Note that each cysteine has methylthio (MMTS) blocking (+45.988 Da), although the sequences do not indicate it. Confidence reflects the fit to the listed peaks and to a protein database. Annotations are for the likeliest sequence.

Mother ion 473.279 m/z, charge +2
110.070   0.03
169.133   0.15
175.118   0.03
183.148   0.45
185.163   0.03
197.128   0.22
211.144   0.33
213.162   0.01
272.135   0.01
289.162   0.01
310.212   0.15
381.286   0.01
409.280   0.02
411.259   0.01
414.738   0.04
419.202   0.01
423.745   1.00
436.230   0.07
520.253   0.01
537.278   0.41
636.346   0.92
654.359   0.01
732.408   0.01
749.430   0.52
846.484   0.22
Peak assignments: 175.12 (y(1) +R), 289.16 (y(2) +N), 436.23 (y(3) +F), 537.28 (y(4) +T), 636.35 (y(5) +V), 749.43 (y(6) +I), 846.48 (y(7) +P), 423.75 (y(7)^2), 197.13 (b(2) +VP), 310.21 (b(3) +I), 409.28 (b(4) +V), 272.14 (y(2)-NH3), 419.20 (y(3)-NH3), 520.25 (y(4)-NH3), 732.41 (y(6)-NH3), 414.74 (y(7)-H2O^2), 169.13 (a(2)), 381.29 (a(4)), 183.15 (internal PI-CO), 211.14 (internal PI), 411.26 (internal PIVT)
Candidate: VPIVTFNR
Probability correct: 99%
Modified residues: none
Elemental formula: C44H72N12O11
Calculated monoisotopic mass: 944.5444 Da
Share of listed intensity explained: 98%
Cleavages seen: 7 of 7
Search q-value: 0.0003
Source protein: Metalloendopeptidase (HPBE_LOCUS16642, A0A183G4Z8)
Location: 853-860
Taxon: Heligmosomoides polygyrus
Precursor neutral mass: 944.543 Da

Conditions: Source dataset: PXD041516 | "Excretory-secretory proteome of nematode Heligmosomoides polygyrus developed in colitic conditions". Sampled organism(s): Heligmosomoides polygyrus bakeri. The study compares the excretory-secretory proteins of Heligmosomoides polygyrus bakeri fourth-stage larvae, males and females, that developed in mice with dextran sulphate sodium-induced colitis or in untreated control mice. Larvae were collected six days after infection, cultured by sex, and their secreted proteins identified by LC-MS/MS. L4 larvae collected 6 days post infection, cultured in vitro by sex; excretory-secretory proteins trypsin digested; LC-MS/MS on LTQ Orbitrap Elite (HCD); Mascot search against NCBInr Nematoda. The sample: material: excretory-secretory products; time: L4 stage (6 days post infection). enzyme=trypsin. Instrument: LTQ Orbitrap Elite.